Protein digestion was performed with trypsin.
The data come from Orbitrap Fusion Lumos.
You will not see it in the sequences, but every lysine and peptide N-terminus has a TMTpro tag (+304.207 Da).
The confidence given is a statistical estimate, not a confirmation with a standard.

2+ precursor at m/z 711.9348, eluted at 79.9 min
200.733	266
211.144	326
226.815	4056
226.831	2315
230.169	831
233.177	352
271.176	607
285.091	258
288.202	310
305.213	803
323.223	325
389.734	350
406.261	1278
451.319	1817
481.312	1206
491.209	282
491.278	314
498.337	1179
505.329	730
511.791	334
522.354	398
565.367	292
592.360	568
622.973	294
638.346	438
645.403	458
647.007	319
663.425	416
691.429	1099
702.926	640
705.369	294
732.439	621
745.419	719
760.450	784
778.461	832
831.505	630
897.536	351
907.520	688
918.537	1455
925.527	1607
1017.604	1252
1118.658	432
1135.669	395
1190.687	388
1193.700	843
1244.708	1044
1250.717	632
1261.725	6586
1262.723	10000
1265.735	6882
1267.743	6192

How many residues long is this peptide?
It has 10 residues.

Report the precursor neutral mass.
By the relation M = (m/z − 1.00728) × 2, M is 1421.855 Da.

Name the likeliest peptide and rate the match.
TVSVSFPIIR
Confidence: high
Alternative assignments: nothing close

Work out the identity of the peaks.
271.176 y2-17, 288.202 y2, 305.213 cleaved tag, 406.261 b1, 481.312 y4-17, 498.337 y4, 505.329 b2, 592.360 b3, 645.403 y5, 691.429 b4, 702.926 p-18^2, 732.439 y6, 760.450 b5-18, 778.461 b5, 831.505 y7, 897.536 a6, 907.520 b6-18, 918.537 y8, 925.527 b6, 1017.604 y9, 1135.669 b8

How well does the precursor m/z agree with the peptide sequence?
Calculated m/z 711.9356 implies an error of -1.2 ppm.

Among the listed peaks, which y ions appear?
y2, y4, y5, y6, y7, y8 and y9.